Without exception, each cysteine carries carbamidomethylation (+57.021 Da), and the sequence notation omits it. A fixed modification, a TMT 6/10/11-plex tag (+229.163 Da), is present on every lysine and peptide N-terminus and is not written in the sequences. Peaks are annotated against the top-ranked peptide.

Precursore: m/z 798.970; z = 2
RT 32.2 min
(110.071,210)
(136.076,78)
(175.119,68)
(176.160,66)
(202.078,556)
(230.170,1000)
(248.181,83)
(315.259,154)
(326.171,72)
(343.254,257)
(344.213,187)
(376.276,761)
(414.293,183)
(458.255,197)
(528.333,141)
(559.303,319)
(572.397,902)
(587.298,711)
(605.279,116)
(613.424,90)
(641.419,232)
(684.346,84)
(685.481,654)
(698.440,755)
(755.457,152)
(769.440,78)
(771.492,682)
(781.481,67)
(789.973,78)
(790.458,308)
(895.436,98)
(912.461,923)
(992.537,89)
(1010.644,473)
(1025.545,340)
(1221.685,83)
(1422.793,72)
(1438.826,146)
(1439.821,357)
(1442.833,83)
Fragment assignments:
ion	m/z
y1 +K	376.276
y3 +PV	572.397
y4 +L	685.481
y7 +PID	1010.644
b1 +N	344.213
b2 +N	458.255
b3 +E	587.298
b4 +P	684.346
b6 +ID	912.461
b7 +L	1025.545
b6-17	895.436
a3	559.303
precursor-18^2	789.973
precursor-17^2	790.458
PID internal	326.171
tag ion	230.170
Candidate sequences:
1. NNEPIDLPVK 99%
Calculated mass: 1595.9289 Da; Share of listed intensity explained: 60%; Backbone bonds with an ion: 7 of 9; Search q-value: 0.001; Measured neutral mass: 1595.925 Da; Order not fixed by the main ion series: I5-D6, P8-V9

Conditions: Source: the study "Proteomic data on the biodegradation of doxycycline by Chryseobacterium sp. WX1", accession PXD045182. Organism(s): Chryseobacterium sp. P567. Experimental condition: strain: WX1; material: cells; time: 24 h; medium: doxycycline degradation medium. Protease: trypsin. These are HCD spectra acquired on Orbitrap Exploris 480.